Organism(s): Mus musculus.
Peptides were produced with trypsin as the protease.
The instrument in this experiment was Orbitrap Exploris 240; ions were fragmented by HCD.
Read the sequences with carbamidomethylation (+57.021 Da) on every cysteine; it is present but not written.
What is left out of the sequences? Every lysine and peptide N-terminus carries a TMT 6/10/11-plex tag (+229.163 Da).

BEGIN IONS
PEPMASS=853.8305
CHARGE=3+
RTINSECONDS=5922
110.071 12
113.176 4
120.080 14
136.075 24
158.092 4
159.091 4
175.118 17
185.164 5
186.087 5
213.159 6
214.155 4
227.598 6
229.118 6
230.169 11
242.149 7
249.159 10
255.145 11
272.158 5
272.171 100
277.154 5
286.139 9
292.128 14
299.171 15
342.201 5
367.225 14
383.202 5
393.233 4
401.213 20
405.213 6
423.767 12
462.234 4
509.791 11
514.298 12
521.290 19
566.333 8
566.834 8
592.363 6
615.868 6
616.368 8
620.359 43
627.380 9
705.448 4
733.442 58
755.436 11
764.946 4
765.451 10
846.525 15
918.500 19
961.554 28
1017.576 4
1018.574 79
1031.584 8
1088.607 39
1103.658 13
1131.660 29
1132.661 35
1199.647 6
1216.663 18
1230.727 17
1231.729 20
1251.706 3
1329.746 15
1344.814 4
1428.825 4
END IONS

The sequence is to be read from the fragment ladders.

Precursor m/z = 853.8305, charge = 3+, neutral mass = 2558.470 Da.

We read the y series from the C-terminus, starting from water plus a proton (19.018):
y1 175.118: +156.100 = R
y2 272.171: +97.053 = P
y3 401.213: +129.042 = E
y4 514.298: +113.085 = L/I
y5 627.380: +113.082 = L/I
y6 755.436: +128.056 = Q
y7 918.500: +163.064 = Y
y8 1031.584: +113.084 = L/I
y9 1088.607: +57.023 = G
y10 1216.663: +128.056 = Q
y11 1329.746: +113.083 = L/I
y12 1428.825: +99.079 = V
From the last y ion to the intact peptide (MH+): 1130.65 = an unread stretch

In the b series, reading runs from the N-terminus and begins at a proton (1.007):
b1 393.233: +392.226 = Y with the terminal +229.16
b2 521.290: +128.057 = Q
b3 620.359: +99.069 = V
b4 733.442: +113.083 = L/I
b5 846.525: +113.083 = L/I
b6 961.554: +115.029 = D
b7 1018.574: +57.020 = G
b8 1131.660: +113.086 = L/I
b9 1230.727: +99.067 = V

The sequence assigned to this spectrum is YQVLLDGLVLQGLYQLLEPR, and its computed mass is 2558.468 Da. The ladders do not distinguish L from I.

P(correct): 0.99
Fragment ions: 136.075 [Y immonium], 158.092 [y1-NH3], 175.118 [y1], 185.164 [int(VL-CO)], 186.087 [int(QG)], 213.159 [int(VL)], 214.155 [int(LQ-CO)], 229.118 [int(LD)], 230.169 [whole tag], 242.149 [int(LQ)], 249.159 [int(LY-CO)], 255.145 [y2-NH3], 272.171 [y2], 277.154 [int(LY)], 286.139 [int(LDG)], 292.128 [int(YQ)], 299.171 [int(LQG)], 342.201 [int(LLD)], 383.202 [y3-H2O], 393.233 [b1], 401.213 [y3], 405.213 [int(LYQ)], 462.234 [int(QGLY)], 514.298 [y4], 521.290 [b2], 592.363 [a3], 620.359 [b3], 627.380 [y5], 705.448 [a4], 733.442 [b4], 755.436 [y6], 846.525 [b5], 918.500 [y7], 961.554 [b6], 1018.574 [b7], 1031.584 [y8], 1088.607 [y9], 1103.658 [a8], 1131.660 [b8], 1132.661 [b8 iso1], 1199.647 [y10-NH3], 1216.663 [y10], 1230.727 [b9], 1231.729 [b9 iso1], 1329.746 [y11], 1428.825 [y12]